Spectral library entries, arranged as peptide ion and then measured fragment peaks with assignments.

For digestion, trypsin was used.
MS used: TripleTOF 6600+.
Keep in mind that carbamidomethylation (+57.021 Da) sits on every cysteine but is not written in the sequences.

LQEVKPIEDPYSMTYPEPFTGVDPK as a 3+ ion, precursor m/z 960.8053
104.055  32 [imm(M)]
136.075  95 [imm(Y)]
219.103  32
242.148  142 [b(2)]
244.168  63 [y(2)]
245.160  32
320.123  47
348.159  63 [int(PYS)]
357.188  33
371.191  100 [b(3)]
373.177  32
378.143  32
381.218  79
382.227  32
430.135  32
461.190  32
470.268  32 [b(4)]
493.208  32
515.295  32
553.277  32
575.312  32 [b(10) 2+]
598.358  47 [b(5)]
616.336  32 [y(6)]
617.295  158 [int(PFTGVD)]
633.318  32
642.841  38
680.362  32
682.367  32
686.357  32
691.358  47 [b(12)-H2O 2+]
807.391  190 [b(14)-H2O 2+]
808.495  63 [b(7)]
826.346  47
843.393  290
844.381  56
860.450  332 [y(8)]
925.427  47
1006.451  79
1052.561  127 [b(9)]
1086.548  999 [y(10)]
1098.454  47
1110.495  47
1111.467  32
1144.560  33
1163.545  32
1170.603  32
1212.547  32
1249.600  144 [y(11)]
1312.677  143 [b(11)]
1319.619  32
1326.604  32
1350.676  79 [y(12)]
1351.660  47
1372.666  47
1381.674  32 [b(12)-H2O]
1381.734  16
1399.714  32 [b(12)]
1399.790  16
1400.688  47
1481.680  32 [y(13)]
1482.724  32
1495.674  14
Assignment confidence: 0.99

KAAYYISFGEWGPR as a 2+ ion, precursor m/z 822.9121
129.101  39
136.070  19
247.146  19
314.155  19
469.216  29
511.253  39 [int(AYYI)]
515.266  24 [y(4)]
523.766  29
569.312  19
597.288  68 [y(10)-H2O 2+]
682.367  19
701.336  59 [y(6)]
710.396  58 [b(6)]
711.369  19
765.420  19
797.411  39 [b(7)]
813.897  19 [precursor-H2O 2+]
817.411  19
848.394  49 [y(7)]
849.411  19
935.430  178 [y(8)]
945.489  29
1030.467  19
1048.520  81 [y(9)]
1211.578  146 [y(10)]
1212.637  29
1374.658  59 [y(11)]
1445.679  78 [y(12)]
1446.710  29
1644.817  999 [precursor]
Assignment confidence: 0.99